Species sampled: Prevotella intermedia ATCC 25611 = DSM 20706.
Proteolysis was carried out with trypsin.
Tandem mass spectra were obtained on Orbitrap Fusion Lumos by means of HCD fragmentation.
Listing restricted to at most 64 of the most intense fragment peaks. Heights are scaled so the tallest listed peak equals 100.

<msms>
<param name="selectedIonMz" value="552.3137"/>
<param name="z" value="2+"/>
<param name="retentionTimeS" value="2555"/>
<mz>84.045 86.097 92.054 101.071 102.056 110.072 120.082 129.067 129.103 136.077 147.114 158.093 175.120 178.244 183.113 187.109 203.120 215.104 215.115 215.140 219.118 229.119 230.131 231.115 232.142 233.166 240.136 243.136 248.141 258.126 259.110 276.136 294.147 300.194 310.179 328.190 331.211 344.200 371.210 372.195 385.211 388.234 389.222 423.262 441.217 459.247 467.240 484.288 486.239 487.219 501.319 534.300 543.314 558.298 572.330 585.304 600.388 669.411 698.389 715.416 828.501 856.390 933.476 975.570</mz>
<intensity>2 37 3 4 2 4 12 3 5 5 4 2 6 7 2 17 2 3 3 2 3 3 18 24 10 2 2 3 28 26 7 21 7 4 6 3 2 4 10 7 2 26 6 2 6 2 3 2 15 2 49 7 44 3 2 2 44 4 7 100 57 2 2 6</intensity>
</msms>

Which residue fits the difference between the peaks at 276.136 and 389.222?
The two peaks differ by 113.086; this matches leucine or isoleucine (L/I), residue mass 113.084.

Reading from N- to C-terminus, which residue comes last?
Arginine (R)

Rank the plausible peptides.
QFIDVLGVGR
Confidence: 99%
Other contenders: none

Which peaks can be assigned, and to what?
{"84.045": "imm. Q-17", "86.097": "imm. L/I", "101.071": "a1", "120.082": "imm. F", "158.093": "y1-17", "175.120": "y1", "187.109": "internal-DV-28", "215.104": "internal-DV", "215.115": "y2-17", "229.119": "internal-ID", "232.142": "y2", "248.141": "a2", "258.126": "b2-18", "259.110": "b2-17", "276.136": "b2", "328.190": "internal-IDV", "331.211": "y3", "371.210": "b3-18", "372.195": "b3-17", "385.211": "internal-DVLG", "388.234": "y4", "389.222": "b3", "484.288": "y5-17", "486.239": "b4-18", "487.219": "b4-17", "501.319": "y5", "543.314": "precursor-18^2", "585.304": "b5-18", "600.388": "y6", "698.389": "b6-18", "715.416": "y7", "828.501": "y8", "975.570": "y9"}

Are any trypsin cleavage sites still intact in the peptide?
It has none.

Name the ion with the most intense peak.
m/z 715.416 corresponds to y7, i.e. the last 7 residues (DVLGVGR), charge 1+.